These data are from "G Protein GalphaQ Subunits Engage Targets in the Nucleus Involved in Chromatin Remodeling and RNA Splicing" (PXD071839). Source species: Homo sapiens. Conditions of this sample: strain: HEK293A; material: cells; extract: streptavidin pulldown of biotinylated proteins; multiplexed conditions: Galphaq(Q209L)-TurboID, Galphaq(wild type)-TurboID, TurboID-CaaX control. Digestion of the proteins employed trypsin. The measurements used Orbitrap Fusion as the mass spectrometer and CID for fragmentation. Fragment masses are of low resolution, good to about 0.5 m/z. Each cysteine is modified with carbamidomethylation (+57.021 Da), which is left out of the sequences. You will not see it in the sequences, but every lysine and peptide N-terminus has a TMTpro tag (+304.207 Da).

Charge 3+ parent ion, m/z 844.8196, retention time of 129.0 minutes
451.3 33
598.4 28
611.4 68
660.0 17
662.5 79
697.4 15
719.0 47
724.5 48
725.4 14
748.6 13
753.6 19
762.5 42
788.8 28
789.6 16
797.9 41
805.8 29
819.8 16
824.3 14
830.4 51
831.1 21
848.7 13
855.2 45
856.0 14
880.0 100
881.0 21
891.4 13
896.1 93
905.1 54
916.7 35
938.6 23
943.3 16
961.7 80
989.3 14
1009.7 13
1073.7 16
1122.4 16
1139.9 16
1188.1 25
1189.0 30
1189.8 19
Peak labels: 451.3 -> y_1 | 611.4 -> y_2 | 724.5 -> y_3 | 938.6 -> y_5 | 1009.7 -> y_6 | 662.5 -> b_6++ | 719.0 -> b_7++ | 762.5 -> b_8++ | 797.9 -> b_9++ | 848.7 -> b_10++ | 905.1 -> b_11++ | 961.7 -> b_12++ | 753.6 -> b_8-H2O++ | 896.1 -> b_11-H2O++ | 725.4 -> y_3 iso1
Match: NKEVEDLSATLLCK
Confidence in the match: high
PTMs: only the fixed ones
Chemical formula: C92[13C]21H193N21[15N]6O34S
Share of listed intensity explained: 52%
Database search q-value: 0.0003
From protein: Myomegalin (PDE4DIP, Q5VU43)
Residues: 591-604
Organism: Homo sapiens
Residues the ladder does not order: N1-D6